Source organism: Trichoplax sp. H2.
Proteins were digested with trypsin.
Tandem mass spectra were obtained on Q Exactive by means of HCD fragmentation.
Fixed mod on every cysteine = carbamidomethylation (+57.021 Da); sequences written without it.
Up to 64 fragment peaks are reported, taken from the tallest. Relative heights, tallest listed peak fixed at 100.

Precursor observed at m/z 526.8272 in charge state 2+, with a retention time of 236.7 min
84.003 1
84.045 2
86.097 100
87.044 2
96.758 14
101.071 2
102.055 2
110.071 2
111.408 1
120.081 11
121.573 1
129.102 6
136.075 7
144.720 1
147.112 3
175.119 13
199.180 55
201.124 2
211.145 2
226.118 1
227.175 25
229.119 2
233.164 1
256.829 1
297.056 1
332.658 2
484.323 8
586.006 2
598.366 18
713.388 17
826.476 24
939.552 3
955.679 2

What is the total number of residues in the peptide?
It has 9 residues.

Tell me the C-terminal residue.
Arginine, i.e. R.

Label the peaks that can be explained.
{"175.119": "y1", "484.323": "y4", "598.366": "y5", "713.388": "y6", "826.476": "y7", "939.552": "y8", "227.175": "b2", "199.180": "a2", "201.124": "internal LD-CO", "211.145": "internal PL", "229.119": "internal LD", "86.097": "imm(L/I)"}

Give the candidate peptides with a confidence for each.
LLLDNPLVR
Assignment confidence: high, 99%